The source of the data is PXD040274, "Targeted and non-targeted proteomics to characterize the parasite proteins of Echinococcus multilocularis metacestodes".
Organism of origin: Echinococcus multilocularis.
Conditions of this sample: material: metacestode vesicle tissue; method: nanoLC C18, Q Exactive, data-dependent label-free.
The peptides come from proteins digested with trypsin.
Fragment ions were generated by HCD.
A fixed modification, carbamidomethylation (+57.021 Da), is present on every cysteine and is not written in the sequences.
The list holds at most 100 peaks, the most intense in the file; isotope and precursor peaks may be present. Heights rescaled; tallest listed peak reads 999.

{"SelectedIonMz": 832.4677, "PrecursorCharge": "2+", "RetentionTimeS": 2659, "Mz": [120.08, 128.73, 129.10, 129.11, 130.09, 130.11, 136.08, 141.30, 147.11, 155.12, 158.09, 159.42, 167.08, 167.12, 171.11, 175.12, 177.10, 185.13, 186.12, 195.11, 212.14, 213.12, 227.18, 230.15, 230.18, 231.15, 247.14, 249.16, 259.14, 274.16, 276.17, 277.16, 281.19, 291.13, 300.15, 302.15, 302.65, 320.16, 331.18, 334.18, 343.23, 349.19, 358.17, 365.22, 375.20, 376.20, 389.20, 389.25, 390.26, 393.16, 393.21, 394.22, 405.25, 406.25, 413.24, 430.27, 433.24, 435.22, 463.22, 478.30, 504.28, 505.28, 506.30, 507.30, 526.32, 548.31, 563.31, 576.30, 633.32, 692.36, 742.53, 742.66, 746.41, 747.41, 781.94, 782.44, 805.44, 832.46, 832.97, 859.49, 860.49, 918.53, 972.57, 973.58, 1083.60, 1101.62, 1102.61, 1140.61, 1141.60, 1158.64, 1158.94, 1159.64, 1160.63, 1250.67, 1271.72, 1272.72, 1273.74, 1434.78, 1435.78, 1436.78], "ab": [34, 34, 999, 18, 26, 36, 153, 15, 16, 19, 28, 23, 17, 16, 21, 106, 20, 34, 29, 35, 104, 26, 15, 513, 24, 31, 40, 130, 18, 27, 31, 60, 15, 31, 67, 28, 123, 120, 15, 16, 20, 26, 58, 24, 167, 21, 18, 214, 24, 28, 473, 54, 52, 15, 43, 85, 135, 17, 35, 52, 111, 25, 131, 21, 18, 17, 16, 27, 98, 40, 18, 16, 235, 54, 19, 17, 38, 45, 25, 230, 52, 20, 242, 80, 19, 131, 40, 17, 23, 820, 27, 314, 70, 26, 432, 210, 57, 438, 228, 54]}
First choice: TKYIGELILEDLTR, 99%
Elemental formula: C75H126N18O24; Bonds covered: 13 of 13; Precursor neutral mass: 1662.921 Da; Residues whose order the peaks leave open: none
Matched peaks:
- 136.08: imm Y
- 158.09: y1-NH3
- 171.11: int. IG
- 175.12: y1
- 212.14: b2-H2O
- 213.12: b2-NH3
- 227.18: int. LI
- 230.15: b2
- 231.15: b2 isotope
- 249.16: int. YI-CO
- 259.14: y2-NH3
- 276.17: y2
- 277.16: int. YI
- 300.15: int. IGE
- 334.18: int. YIG
- 365.22: a3
- 375.20: b3-H2O
- 389.25: y3
- 390.26: y3 isotope
- 393.21: b3
- 394.22: b3 isotope
- 405.25: int. KYI
- 406.25: int. KYI isotope
- 413.24: int. IGEL
- 463.22: int. YIGE
- 478.30: a4
- 504.28: y4
- 505.28: y4 isotope
- 506.30: b4
- 507.30: b4 isotope
- 563.31: b5
- 633.32: y5
- 692.36: b6
- 746.41: y6
- 747.41: y6 isotope
- 781.94: y13++
- 782.44: y13++ isotope
- 805.44: b7
- 859.49: y7
- 860.49: y7 isotope
- 918.53: b8
- 972.57: y8
- 973.58: y8 isotope
- 1083.60: y9-H2O
- 1101.62: y9
- 1102.61: y9 isotope
- 1141.60: y10-NH3
- 1158.64: y10
- 1159.64: y10 isotope
- 1271.72: y11
- 1272.72: y11 isotope
- 1434.78: y12
- 1435.78: y12 isotope
- 1436.78: y12 2nd isotope